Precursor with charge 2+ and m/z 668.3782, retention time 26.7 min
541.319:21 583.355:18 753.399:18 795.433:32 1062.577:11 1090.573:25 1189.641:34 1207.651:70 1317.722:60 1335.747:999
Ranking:
- RLRDPDSHIVK [strong]
Chemical formula: C57H98N20O17; Monoisotopic mass: 1334.7419 Da; Error: -0.0 ppm; Bonds covered: 4 of 10; Stretches of unproven order: R1-D4, P5-D6, S7-I9
Explained peaks:
541.319 21 b4
583.355 18 y5
753.399 18 b6
795.433 32 y7
1062.577 11 a9
1090.573 25 b9
1189.641 34 b10
1207.651 70 ?
1317.722 60 ?
1335.747 999 p

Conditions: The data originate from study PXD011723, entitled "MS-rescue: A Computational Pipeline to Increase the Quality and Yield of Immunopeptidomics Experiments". In terms of species, the sample is from Homo sapiens. The peptides were measured without protease digestion. Data were collected on Orbitrap Fusion Lumos.